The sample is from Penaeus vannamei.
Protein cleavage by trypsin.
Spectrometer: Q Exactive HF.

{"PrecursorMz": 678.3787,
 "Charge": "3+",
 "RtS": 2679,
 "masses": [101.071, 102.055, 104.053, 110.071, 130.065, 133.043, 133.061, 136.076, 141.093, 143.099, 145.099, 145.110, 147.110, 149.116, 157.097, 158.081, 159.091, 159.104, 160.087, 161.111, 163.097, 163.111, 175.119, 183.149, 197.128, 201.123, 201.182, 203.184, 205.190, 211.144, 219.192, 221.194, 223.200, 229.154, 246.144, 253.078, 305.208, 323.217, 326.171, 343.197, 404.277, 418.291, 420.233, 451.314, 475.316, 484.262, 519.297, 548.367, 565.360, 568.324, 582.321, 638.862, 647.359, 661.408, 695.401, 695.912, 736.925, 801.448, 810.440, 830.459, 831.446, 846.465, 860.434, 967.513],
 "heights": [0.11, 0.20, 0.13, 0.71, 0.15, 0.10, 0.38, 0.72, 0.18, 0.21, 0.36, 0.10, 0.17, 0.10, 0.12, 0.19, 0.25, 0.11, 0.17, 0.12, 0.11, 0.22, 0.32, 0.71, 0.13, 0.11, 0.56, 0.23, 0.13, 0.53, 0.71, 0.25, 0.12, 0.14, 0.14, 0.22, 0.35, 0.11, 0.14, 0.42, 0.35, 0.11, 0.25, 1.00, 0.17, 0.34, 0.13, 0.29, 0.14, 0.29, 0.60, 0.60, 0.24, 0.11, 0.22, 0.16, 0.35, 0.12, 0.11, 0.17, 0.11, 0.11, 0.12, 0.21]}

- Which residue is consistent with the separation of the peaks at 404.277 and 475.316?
  Subtraction gives 71.039, which matches the residue mass of alanine (A) (71.037).

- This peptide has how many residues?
  Peptide length = 16 residues.

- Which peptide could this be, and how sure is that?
  [iTRAQ8plex]-VAPEEHPVLLTEAPLN
Posterior probability: 0.99

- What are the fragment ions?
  {"immonium H": 110.071, "b(9)++": 638.862, "b(8)++": 582.321, "y(3)": 343.197, "y(1)": 133.061, "b(1)": 404.277, "b(11)-H2O++": 736.925, "b(6)++": 484.262, "b(10)++": 695.401, "b(6)": 967.513, "immonium E": 102.055, "b(2)": 475.316, "b(5)": 830.459, "y(2)": 246.144, "y(3)-NH3": 326.171, "b(12)-H2O++": 801.448, "b(12)++": 810.440}

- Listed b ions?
  b1, b2, b5, b6, b8, b9, b10 and b12.